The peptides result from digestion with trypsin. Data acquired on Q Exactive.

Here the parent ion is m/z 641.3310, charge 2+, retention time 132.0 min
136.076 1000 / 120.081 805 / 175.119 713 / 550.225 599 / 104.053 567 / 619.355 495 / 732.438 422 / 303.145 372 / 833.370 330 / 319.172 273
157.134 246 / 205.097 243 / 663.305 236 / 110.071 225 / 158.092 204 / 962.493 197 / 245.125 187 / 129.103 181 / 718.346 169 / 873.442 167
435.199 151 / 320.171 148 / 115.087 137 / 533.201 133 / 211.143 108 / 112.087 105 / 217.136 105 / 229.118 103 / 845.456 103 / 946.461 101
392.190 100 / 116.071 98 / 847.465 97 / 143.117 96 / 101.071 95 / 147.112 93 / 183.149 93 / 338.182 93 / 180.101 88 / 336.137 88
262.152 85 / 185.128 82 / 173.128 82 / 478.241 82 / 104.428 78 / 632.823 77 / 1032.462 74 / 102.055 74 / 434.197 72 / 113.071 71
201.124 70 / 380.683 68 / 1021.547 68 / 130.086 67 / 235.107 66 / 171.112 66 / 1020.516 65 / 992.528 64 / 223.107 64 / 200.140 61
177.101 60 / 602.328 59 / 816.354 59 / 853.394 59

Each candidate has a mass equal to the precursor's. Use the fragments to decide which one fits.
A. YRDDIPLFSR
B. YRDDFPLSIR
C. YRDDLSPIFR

(A)

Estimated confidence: 99%
Matched peaks: 112.087: immonium R-NH3; 120.081: immonium F; 136.076: immonium Y; 158.092: y1-NH3; 175.119: y1; 183.149: int IP-CO; 201.124: int DI-CO; 211.143: int IP; 229.118: int DI; 235.107: int FS; 245.125: y2-NH3; 262.152: y2; 303.145: b2-NH3; 320.171: b2; 380.683: b6²⁺; 392.190: y3-NH3; 435.199: b3; 533.201: b4-NH3; 550.225: b4; 602.328: y5-NH3; 619.355: y5; 632.823: parent-NH3²⁺; 663.305: b5; 732.438: y6; 845.456: a7; 847.465: y7; 873.442: b7; 962.493: y8; 1020.516: b8